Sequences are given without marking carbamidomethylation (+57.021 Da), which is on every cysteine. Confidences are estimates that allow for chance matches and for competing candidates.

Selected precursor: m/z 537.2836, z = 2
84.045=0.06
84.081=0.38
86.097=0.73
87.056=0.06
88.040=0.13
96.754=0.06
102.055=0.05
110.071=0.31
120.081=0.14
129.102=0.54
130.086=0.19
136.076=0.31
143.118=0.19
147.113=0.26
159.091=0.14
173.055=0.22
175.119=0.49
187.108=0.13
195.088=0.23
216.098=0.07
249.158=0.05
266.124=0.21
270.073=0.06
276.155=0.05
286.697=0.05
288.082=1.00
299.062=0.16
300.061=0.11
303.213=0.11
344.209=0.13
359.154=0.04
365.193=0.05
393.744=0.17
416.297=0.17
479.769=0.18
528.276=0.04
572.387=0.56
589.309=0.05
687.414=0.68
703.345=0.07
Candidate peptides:
1. DGDVDGVLKR (0.99)
Modified residues: none
Chemical formula: C44H76N14O17
Theoretical neutral mass: 1072.5513 Da
From protein: 10-formyltetrahydrofolate dehydrogenase (TRIADDRAFT_37496, B3RUH8)
Location: 835-844
Labelled peaks: 175.119 y1; 303.213 y2; 416.297 y3; 572.387 y5; 286.697 y5^2+; 687.414 y6; 344.209 y6^2+; 393.744 y7^2+; 479.769 y9^2+; 173.055 b2; 288.082 b3; 270.073 b3-H2O; 88.040 a1; 528.276 precursor-H2O^2+; 84.081 imm(K-NH3); 86.097 imm(L/I)

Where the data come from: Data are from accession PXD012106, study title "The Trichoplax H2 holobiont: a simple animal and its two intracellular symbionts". Derived from Trichoplax sp. H2. Recorded for this sample: material: whole animals. Digest: trypsin. The spectra come from Q Exactive, and fragmentation was by HCD.